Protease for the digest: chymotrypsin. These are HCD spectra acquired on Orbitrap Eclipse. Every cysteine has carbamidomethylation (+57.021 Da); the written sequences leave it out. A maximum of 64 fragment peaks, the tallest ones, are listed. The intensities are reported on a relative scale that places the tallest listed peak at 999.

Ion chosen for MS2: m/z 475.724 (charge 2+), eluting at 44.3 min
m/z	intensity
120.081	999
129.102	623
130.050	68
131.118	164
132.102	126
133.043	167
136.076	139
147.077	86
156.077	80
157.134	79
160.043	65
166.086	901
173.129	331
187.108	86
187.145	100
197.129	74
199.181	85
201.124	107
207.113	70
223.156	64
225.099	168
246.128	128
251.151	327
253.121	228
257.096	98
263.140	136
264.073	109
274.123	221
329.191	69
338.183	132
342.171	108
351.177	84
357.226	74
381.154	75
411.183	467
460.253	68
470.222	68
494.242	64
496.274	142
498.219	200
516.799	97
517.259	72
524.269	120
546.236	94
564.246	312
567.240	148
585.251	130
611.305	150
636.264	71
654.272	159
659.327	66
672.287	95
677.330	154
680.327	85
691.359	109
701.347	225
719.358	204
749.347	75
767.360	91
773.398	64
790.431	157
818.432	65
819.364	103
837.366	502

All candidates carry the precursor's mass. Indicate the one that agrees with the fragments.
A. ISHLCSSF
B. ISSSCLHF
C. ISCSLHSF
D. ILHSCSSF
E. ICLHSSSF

Answer: E (ICLHSSSF). A count of matched b and y ions gives 6 for A, 3 for B, 4 for C, 4 for D and 8 for E.

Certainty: 99%
Assignments:
120.081: immonium F
133.043: immonium C(cam)
166.086: y1
246.128: a2
253.121: y2
274.123: b2
338.183: internal LHS
411.183: internal CLH
496.274: a4
498.219: internal CLHS
524.269: b4
546.236: y5-H2O
564.246: y5
611.305: b5
659.327: y6-H2O
677.330: y6
680.327: b6-H2O
767.360: b7-H2O
819.364: y7-H2O
837.366: y7